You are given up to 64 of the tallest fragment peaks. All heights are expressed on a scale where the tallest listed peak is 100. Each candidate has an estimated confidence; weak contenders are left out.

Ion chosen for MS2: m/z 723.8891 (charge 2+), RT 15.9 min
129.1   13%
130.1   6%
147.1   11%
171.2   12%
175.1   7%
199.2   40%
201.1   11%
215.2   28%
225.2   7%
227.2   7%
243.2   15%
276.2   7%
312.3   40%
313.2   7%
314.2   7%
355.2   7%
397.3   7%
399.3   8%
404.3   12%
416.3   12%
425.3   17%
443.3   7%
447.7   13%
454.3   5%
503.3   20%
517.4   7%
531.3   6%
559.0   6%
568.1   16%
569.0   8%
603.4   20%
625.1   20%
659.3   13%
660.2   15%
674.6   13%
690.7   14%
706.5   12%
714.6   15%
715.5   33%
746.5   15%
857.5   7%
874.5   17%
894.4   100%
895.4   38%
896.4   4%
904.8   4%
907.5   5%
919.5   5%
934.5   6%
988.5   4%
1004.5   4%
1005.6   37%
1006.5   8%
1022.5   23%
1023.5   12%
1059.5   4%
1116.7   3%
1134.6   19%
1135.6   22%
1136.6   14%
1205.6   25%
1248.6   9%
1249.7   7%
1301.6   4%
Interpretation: VVIIQPHEDGSPR - firm
Mods: none
Chemical formula: C63H103N19O20
Mass error: +0.7 ppm
Explained intensity: 47%
Bonds covered: 9 of 12
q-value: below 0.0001
Taxon: Mus musculus
Neutral mass: 1445.764 Da
Peaks accounted for:
129.1   13% n/a
130.1   6% n/a
147.1   11% n/a
171.2   12% a2
175.1   7% y1
199.2   40% b2
201.1   11% n/a
215.2   28% n/a
225.2   7% n/a
227.2   7% n/a
243.2   15% n/a
276.2   7% n/a
312.3   40% b3
313.2   7% n/a
314.2   7% n/a
355.2   7% n/a
397.3   7% a4
399.3   8% n/a
404.3   12% n/a
416.3   12% y4
425.3   17% b4
443.3   7% n/a
447.7   13% y8(2+)
454.3   5% n/a
503.3   20% n/a
517.4   7% n/a
531.3   6% y5
559.0   6% n/a
568.1   16% n/a
569.0   8% n/a
603.4   20% n/a
625.1   20% y11(2+)
659.3   13% n/a
660.2   15% y6
674.6   13% y12(2+)
690.7   14% n/a
706.5   12% n/a
714.6   15% n/a
715.5   33% n/a
746.5   15% n/a
857.5   7% n/a
874.5   17% n/a
894.4   100% y8
895.4   38% y8 iso1
896.4   4% n/a
904.8   4% n/a
907.5   5% n/a
919.5   5% n/a
934.5   6% n/a
988.5   4% n/a
1004.5   4% y9-18
1005.6   37% n/a
1006.5   8% n/a
1022.5   23% y9
1023.5   12% y9 iso1
1059.5   4% n/a
1116.7   3% n/a
1134.6   19% n/a
1135.6   22% y10
1136.6   14% y10 iso1
1205.6   25% n/a
1248.6   9% y11
1249.7   7% y11 iso1
1301.6   4% n/a

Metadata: Origin (species): Mus musculus. Sample conditions: strain: TX1072 female embryonic stem cell line or derived clone; material: embryonic stem cell nuclear extract; extract: anti-FLAG immunoprecipitation, on-bead digest. Protein digestion was performed with trypsin. Fragment spectra were generated by HCD and measured on Orbitrap Fusion. Expect fragment mass errors of up to 0.5 m/z.